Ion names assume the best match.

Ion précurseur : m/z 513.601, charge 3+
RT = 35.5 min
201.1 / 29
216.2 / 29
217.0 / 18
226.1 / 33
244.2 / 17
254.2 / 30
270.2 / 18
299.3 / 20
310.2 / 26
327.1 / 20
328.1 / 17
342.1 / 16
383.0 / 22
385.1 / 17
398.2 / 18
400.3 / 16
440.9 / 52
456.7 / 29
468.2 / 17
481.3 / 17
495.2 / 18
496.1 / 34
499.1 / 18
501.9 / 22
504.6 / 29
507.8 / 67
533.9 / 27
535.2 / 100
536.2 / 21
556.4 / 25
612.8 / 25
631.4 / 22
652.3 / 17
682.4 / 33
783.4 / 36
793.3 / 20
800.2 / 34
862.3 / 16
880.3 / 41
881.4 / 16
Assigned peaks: 535.2 y4 | 507.8 precursor-H2O(3+) | 440.9 y7(2+) | 880.3 y7 | 783.4 y6 | 682.4 y5 | 216.2 b2 | 310.2 y2 | 536.2 y4 iso1 | 398.2 b4-H2O | 499.1 b5-H2O | 881.4 y7 iso1
Assignment: TNTVTAAPTFPQYK
Estimated confidence: 90%
Also possible: -
Mods: none
Monoisotopic mass: 1537.7777 Da
Intensity explained: 42%
Backbone bonds with an ion: 6 of 13
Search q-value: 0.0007
From protein: Histidinol-phosphate aminotransferase (hisC, P17731)

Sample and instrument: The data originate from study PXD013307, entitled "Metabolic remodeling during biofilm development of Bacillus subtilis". The sample originates from Bacillus subtilis subsp. subtilis NCIB 3610 = ATCC 6051 = DSM 10. Experimental condition: strain: NCIB 3610; material: pellicle biofilm cells; time: 32 h. Cleaved with trypsin. Tandem mass spectra were obtained by HCD. The fragment scans are low resolution (about ±0.5 m/z).